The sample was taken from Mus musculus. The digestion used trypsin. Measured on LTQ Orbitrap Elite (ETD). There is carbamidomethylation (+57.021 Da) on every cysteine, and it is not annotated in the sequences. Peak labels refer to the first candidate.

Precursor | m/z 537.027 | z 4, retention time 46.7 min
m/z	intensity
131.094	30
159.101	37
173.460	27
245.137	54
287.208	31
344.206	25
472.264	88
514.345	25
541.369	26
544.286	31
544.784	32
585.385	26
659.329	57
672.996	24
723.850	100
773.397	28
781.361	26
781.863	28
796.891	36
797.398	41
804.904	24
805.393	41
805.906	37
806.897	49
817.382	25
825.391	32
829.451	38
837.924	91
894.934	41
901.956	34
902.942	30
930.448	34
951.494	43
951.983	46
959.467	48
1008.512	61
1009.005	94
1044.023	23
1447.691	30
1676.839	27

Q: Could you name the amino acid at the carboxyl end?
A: Lysine (K).

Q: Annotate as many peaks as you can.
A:
131.094  z1
245.137  z2
344.206  z3
472.264  z4
544.286  z10^2
659.329  z12^2
723.850  z13^2
781.361  z14^2
894.934  z16^2
930.448  z17^2
287.208  c3
514.345  c5
585.385  c6
829.451  c8
773.397  c15^2
837.924  c16^2
901.956  c17^2
951.494  c18^2
1008.512  c19^2
544.784  z10^2 13C
781.863  z14^2 13C

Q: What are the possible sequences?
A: LVGARADEETSSVGREQVNK (0.99)

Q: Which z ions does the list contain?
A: z1, z2, z3, z4, z10, z12, z13, z14, z16 and z17.

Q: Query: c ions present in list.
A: c3, c5, c6, c8, c15, c16, c17, c18 and c19.